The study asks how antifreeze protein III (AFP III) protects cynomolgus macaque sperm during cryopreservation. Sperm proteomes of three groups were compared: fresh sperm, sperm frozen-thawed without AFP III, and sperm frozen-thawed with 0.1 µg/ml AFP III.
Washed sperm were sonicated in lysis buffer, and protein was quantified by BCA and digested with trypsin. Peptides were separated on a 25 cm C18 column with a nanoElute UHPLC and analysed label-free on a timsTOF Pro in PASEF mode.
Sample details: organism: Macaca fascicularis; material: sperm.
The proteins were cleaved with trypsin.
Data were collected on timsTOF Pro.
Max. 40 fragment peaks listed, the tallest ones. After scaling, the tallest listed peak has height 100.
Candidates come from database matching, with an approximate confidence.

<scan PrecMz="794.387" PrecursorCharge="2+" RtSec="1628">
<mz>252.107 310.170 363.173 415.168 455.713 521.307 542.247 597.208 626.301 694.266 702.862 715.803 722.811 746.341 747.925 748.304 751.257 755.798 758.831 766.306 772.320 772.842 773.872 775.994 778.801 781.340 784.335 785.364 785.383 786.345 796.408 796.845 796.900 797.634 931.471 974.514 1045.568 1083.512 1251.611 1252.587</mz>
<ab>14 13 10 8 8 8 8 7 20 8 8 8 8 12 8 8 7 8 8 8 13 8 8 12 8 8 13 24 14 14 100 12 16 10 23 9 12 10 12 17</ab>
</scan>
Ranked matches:
1. HNYELDEAVTLQR 0.90
Modified residues: none | Bonds covered: 4 of 12 | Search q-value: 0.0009 | Observed mass: 1586.759 Da
Ion assignments: [(931.471, "y8"), (252.107, "b2"), (785.383, "prec-H2O²⁺"), (772.320, "b6"), (415.168, "b3")]